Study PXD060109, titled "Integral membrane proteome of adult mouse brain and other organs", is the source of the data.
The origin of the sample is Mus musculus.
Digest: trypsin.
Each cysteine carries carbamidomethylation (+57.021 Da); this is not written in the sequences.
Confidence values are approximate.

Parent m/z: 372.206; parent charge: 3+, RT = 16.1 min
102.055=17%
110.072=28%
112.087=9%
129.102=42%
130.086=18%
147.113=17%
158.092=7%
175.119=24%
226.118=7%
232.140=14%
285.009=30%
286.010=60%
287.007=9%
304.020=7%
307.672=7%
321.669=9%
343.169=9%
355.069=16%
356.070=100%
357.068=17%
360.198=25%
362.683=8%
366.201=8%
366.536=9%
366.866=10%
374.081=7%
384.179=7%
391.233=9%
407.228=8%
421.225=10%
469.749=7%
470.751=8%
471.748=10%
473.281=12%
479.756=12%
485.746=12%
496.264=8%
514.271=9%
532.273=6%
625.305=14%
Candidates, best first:
  ARREELQGR: confident, 99%
Molecular formula: C44H79N19O15
Organism: Mus musculus
Annotation: 102.055 -> Imm-E | 112.087 -> Imm-R-NH3 | 158.092 -> y1-NH3 | 175.119 -> y1 | 232.140 -> y2 | 321.669 -> b5++ | 343.169 -> y3-NH3 | 360.198 -> y3 | 366.201 -> parent-H2O+++ | 366.536 -> parent-H2O+++ 13C | 470.751 -> b8++ | 473.281 -> y4 | 496.264 -> b4-NH3 | 625.305 -> b5-NH3